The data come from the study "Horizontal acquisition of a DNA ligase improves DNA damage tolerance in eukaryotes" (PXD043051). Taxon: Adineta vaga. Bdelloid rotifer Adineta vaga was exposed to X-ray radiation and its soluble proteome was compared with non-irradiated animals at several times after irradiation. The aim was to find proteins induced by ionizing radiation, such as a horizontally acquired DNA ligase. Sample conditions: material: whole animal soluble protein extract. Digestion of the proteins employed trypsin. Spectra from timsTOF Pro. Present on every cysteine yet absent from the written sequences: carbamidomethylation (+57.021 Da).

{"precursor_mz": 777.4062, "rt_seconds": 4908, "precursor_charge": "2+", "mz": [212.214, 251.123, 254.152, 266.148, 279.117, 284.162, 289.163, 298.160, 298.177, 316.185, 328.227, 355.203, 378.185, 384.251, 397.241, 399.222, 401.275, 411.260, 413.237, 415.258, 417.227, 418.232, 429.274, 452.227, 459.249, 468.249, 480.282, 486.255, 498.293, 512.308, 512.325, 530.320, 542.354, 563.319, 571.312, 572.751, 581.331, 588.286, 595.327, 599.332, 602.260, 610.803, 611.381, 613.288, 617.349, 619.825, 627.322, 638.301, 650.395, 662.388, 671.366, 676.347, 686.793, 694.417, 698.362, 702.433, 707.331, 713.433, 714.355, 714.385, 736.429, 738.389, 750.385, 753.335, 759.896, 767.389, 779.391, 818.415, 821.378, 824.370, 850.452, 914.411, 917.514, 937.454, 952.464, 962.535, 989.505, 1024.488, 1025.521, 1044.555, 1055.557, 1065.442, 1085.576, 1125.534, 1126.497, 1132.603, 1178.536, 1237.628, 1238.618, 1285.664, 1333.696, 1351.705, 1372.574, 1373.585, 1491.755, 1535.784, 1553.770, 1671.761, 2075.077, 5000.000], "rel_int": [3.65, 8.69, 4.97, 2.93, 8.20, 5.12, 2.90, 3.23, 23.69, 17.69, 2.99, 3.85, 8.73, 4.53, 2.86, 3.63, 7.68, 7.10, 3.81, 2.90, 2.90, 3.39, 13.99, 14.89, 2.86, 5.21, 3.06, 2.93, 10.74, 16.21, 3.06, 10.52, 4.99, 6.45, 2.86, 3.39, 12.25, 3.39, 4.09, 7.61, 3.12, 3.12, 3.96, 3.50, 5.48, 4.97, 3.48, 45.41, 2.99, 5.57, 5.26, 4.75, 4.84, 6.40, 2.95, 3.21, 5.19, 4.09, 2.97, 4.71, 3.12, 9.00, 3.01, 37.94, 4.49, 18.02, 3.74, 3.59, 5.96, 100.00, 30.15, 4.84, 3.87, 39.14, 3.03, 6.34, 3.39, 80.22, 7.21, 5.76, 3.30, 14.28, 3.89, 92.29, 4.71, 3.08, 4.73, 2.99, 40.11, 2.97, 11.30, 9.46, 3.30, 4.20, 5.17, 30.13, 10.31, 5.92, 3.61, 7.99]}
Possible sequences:
  TTLLTSLADWYNR, probability 99%
Calculated monoisotopic mass: 1552.7886 Da
Precursor mass error: +6.0 ppm
Backbone bonds with an ion: 10 of 12
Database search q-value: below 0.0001
Observed mass: 1552.798 Da
Residues the ladder does not order: N12-R13
Peaks accounted for:
289.163  y2
452.227  y3
638.301  y4
753.335  y5
824.370  y6
937.454  y7
1024.488  y8
1125.534  y9
1238.618  y10
1351.705  y11
676.347  y11 2+
316.185  b3
429.274  b4
530.320  b5
617.349  b6
610.803  y10-H2O 2+
1333.696  y11-H2O
298.177  b3-H2O
411.260  b4-H2O
512.308  b5-H2O
599.332  b6-H2O
401.275  a4
415.258  LLTS internal